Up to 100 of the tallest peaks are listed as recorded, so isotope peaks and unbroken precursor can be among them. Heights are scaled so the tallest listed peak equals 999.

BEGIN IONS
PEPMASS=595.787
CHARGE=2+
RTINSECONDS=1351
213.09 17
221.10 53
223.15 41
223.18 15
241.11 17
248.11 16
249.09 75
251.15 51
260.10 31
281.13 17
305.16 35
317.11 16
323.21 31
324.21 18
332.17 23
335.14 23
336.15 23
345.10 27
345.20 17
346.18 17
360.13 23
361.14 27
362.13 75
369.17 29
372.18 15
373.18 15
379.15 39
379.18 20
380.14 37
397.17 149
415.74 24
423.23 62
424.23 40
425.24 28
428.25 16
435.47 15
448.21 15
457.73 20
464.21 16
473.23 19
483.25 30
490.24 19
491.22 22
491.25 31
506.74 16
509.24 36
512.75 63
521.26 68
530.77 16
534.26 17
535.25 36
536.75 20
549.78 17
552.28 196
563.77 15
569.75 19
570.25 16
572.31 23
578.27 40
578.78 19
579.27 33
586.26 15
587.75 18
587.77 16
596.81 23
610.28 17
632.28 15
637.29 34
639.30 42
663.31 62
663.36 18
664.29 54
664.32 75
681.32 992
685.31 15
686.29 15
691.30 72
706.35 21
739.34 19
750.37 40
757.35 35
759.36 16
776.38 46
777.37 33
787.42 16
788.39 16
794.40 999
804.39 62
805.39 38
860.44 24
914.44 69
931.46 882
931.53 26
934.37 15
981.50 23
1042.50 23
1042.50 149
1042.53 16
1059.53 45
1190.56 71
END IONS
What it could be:
1. MQHIEETFR	0.99
Theoretical neutral mass: 1189.5550 Da | Protein: Complement C3 isoform X1 (LOC106564830, A0A1S3L7F1) | Residues: 303-311 | Neutral mass: 1189.559 Da | Residues whose order the peaks leave open: T7-R9
Ion assignments: 223.15: internal HI-CO; 251.15: internal HI; 260.10: b2; 305.16: y2-NH3; 369.17: a3; 372.18: internal IEE; 379.15: b3-H2O; 380.14: b3-NH3; 397.17: b3; 423.23: y3; 473.23: internal IEET; 509.24: internal HIEE; 521.26: y8-H2O^2; 534.26: y4-H2O; 535.25: y4-NH3; 552.28: y4; 639.30: b5; 663.31: y5-H2O; 664.29: y5-NH3; 681.32: y5; 794.40: y6; 914.44: y7-NH3; 931.46: y7; 1042.50: y8-NH3; 1059.53: y8; 1190.56: parent

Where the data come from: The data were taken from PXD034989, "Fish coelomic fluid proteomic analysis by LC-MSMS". Digestion enzyme: trypsin. What were the spectra measured on? timsTOF Pro.